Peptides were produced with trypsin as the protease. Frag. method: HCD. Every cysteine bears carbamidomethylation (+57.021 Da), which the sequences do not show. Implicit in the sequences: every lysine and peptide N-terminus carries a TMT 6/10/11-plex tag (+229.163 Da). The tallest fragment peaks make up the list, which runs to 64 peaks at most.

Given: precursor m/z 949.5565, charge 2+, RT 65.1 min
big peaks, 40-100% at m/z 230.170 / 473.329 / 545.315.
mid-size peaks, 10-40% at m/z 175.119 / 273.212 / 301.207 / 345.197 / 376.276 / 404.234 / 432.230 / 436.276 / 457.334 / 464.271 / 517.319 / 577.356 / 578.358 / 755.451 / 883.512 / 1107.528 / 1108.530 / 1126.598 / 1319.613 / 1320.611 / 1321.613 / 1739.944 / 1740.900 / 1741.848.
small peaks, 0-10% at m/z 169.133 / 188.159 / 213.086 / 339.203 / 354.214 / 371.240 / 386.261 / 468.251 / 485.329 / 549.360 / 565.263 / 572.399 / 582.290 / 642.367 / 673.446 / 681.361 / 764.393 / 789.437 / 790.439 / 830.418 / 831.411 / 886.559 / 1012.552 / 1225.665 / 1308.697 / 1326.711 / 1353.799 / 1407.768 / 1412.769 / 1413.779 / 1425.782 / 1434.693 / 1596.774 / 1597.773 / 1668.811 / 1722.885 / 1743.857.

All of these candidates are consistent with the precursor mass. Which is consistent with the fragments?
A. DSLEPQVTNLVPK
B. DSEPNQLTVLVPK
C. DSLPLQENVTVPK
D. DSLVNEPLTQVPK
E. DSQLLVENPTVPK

C, that is, DSLPLQENVTVPK.

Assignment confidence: firm, 99%
Annotated peaks: [(376.276, "y1"), (473.329, "y2"), (572.399, "y3"), (673.446, "y4"), (886.559, "y6"), (1353.799, "y10"), (345.197, "b1"), (432.230, "b2"), (545.315, "b3"), (642.367, "b4"), (755.451, "b5"), (883.512, "b6"), (1012.552, "b7"), (1126.598, "b8"), (1225.665, "b9"), (1326.711, "b10"), (1425.782, "b11"), (1308.697, "b10-H2O"), (1407.768, "b11-H2O"), (404.234, "a2"), (517.319, "a3"), (339.203, "int PLQ"), (582.290, "int PLQEN"), (681.361, "int PLQENV"), (230.170, "whole tag")]
Looks chimeric with: AYLPDFESGSNNPVR (2+, m/z 947.98): y1 175.119, y3 371.240, b2 464.271, b3 577.356, b5 789.437, y8 830.418